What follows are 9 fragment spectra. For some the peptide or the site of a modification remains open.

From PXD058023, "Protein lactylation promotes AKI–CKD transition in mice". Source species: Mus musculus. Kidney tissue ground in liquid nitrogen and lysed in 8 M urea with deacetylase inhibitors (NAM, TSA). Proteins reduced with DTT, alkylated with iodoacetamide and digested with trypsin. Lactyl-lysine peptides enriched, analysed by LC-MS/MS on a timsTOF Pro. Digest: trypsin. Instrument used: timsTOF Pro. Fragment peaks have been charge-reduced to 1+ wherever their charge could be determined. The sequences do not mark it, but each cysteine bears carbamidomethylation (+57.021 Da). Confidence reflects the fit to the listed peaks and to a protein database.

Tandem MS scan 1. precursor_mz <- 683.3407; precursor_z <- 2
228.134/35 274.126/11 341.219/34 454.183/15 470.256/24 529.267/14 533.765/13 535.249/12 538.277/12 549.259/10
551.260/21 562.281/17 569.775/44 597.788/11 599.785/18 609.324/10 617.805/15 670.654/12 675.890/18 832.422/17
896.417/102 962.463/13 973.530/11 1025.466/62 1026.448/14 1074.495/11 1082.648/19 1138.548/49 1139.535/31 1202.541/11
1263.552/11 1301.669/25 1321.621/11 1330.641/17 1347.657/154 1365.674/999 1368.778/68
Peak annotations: b2 = 228.134, b3 = 341.219, b4 = 470.256, y4 = 535.249, y8^2 = 569.775, y9-H2O^2 = 617.805, y6-CH4SO = 832.422, y6 = 896.417, b7 = 962.463, y7 = 1025.466, b8-NH3 = 1074.495, y8 = 1138.548, b9-NH3 = 1202.541, precursor = 1365.674
Top candidate: LNLEK[hydroxyisobutyryl]M[Oxidation]MEQK
Estimated confidence: 80%
Other candidates: LNLEK[hydroxyisobutyryl]MM[Oxidation]EQK, 10%
Species: Mus musculus

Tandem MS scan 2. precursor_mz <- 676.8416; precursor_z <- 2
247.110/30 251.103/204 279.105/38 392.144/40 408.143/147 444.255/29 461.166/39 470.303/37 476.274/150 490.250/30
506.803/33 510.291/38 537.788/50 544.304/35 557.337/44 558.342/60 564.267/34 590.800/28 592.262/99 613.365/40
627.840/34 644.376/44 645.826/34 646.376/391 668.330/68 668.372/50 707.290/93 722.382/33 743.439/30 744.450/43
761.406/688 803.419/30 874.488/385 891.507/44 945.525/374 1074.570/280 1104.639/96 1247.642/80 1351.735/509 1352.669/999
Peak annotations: a2 = 251.103, b3 = 408.143, b4-H2O = 461.166, y3 = 476.274, y9^2 = 537.788, a5 = 564.267, b5 = 592.262, y5 = 646.376, b6 = 707.290, y6 = 761.406, y7 = 874.488, y8 = 945.525, y9 = 1074.570, precursor = 1352.669
Top candidate: DYEALN[Deamidated]GLK[hydroxyisobutyryl]DK
Estimated confidence: 40%
Other candidates: -

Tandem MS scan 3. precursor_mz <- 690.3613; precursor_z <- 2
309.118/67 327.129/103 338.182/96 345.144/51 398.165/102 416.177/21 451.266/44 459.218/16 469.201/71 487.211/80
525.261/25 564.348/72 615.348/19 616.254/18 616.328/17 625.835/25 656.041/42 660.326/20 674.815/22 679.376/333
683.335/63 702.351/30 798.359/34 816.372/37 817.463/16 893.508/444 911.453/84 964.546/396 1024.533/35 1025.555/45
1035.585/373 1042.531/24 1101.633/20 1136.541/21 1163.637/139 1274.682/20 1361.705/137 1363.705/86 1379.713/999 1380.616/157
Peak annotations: b3-H2O = 327.129, y2 = 338.182, b3 = 345.144, b4-H2O = 398.165, b4 = 416.177, y3 = 451.266, a5 = 459.218, b5-H2O = 469.201, b5 = 487.211, y4 = 564.348, y10^2 = 625.835, y5 = 679.376, b6-H2O = 683.335, b7-H2O = 798.359, b7 = 816.372, y6 = 893.508, b8-H2O = 911.453, y7 = 964.546, b9-H2O = 1024.533, y8 = 1035.585, b9 = 1042.531, y9 = 1163.637, precursor = 1379.713
Top candidate: ESQAAK[hydroxyisobutyryl]DLLYR
Estimated confidence: 90%
Other candidates: -
Modified residues: hydroxyisobutyrylation on K6
Elemental formula: C60H98N16O21
Species: Mus musculus
Order not fixed by the main ion series: Y10-R11

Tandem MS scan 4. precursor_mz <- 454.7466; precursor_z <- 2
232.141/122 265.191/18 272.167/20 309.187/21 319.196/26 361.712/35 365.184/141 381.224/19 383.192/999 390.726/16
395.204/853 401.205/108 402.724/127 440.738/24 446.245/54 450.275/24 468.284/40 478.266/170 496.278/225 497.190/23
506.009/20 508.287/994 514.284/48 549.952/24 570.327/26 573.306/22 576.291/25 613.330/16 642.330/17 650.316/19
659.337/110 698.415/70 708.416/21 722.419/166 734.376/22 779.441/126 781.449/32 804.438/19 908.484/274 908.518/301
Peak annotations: y2 = 232.141, y5^2 = 361.712, b3-H2O = 383.192, y3 = 395.204, b3 = 401.205, b4-H2O = 496.278, y4 = 508.287, b4 = 514.284, b5-H2O = 659.337, y5 = 722.419, b6 = 734.376, y6 = 779.441, precursor = 908.484
Top candidate: EGK[hydroxyisobutyryl]LYGR
Estimated confidence: 90%
Other candidates: -
Modified residues: hydroxyisobutyrylation on K3
Elemental formula: C40H65N11O13
Species: Mus musculus
Order not fixed by the main ion series: none

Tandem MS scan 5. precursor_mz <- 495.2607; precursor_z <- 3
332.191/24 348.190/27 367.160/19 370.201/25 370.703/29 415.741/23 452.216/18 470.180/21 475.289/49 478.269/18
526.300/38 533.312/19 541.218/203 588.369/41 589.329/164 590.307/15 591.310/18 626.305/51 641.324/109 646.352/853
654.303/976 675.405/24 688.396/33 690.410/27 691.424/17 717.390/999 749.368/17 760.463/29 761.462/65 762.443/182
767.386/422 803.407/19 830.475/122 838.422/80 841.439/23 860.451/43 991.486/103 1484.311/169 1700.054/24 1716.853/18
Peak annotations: y4 = 332.191, y9^2 = 415.741, b5 = 470.180, b6 = 541.218, y6 = 589.329, b7-CH4SO = 590.307, a7 = 626.305, y7 = 646.352, b7 = 654.303, y8 = 717.390, b8-H2O = 749.368, b8 = 767.386, y9 = 830.475, b9 = 838.422
Top candidate: M[Oxidation]GHAGAIIAGGK[Lactyl]GGAK
Estimated confidence: 40%
Other candidates: -

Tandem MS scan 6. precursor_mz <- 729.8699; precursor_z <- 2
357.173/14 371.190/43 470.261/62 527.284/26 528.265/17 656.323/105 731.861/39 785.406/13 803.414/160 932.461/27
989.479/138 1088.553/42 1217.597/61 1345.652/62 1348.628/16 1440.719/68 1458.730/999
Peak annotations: b3 = 371.190, b4 = 470.261, b5 = 527.284, int EPSK[hydroxyisobutyryl] = 528.265, b6 = 656.323, y6-H2O = 785.406, y6 = 803.414, y7 = 932.461, y8 = 989.479, y9 = 1088.553, y10 = 1217.597, y11 = 1345.652, precursor = 1458.730
Top candidate: IQEVGEPSK[hydroxyisobutyryl]EEK
Estimated confidence: 85%
Other candidates: -
Modified residues: hydroxyisobutyrylation on K9
Elemental formula: C62H103N15O25
Species: Mus musculus
Order not fixed by the main ion series: P7-K12

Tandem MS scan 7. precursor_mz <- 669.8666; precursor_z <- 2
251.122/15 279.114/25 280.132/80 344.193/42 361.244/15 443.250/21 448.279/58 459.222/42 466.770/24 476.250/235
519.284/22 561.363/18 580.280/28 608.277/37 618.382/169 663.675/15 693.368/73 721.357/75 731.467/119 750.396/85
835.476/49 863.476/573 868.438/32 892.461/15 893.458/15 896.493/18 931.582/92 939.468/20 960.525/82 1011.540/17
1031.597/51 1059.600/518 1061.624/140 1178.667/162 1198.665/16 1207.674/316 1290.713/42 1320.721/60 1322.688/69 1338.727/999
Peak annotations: a2 = 251.122, b2 = 279.114, y3 = 361.244, int EK[Lactyl]L = 443.250, y4 = 448.279, y5 = 561.363, a4 = 580.280, b4 = 608.277, y6 = 618.382, a5 = 693.368, b5 = 721.357, y7 = 731.467, y8 = 931.582, y10 = 1207.674, precursor = 1338.727
Top candidate: MFEK[Lactyl]LGISTIK
Estimated confidence: 90%
Other candidates: -
Modified residues: lactylation on K4
Elemental formula: C61H103N13O18S
Species: Mus musculus
Order not fixed by the main ion series: T9-K11

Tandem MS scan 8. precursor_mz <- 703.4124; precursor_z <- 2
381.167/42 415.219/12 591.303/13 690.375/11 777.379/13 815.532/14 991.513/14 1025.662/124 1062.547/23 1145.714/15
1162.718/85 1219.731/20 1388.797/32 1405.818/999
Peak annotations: b3 = 381.167, b5 = 591.303, b6 = 690.375, y6 = 815.532, y8 = 1025.662, y9 = 1162.718, y10 = 1219.731, precursor = 1405.818
Top candidate: WGHPLVIEK[hydroxyisobutyryl]LK
Estimated confidence: 80%
Other candidates: -

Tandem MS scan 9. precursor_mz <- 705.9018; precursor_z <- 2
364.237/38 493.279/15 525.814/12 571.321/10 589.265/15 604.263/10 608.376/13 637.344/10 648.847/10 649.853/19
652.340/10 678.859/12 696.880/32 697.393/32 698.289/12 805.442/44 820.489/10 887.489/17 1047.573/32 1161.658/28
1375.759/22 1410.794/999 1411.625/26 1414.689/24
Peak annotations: b3 = 364.237, b4 = 493.279, precursor-NH3^2 = 697.393, y6 = 805.442, b6 = 820.489, y8 = 1047.573, precursor = 1410.794
Top candidate: LHLELK[hydroxyisobutyryl]ESLSR
Estimated confidence: 40%
Other candidates: -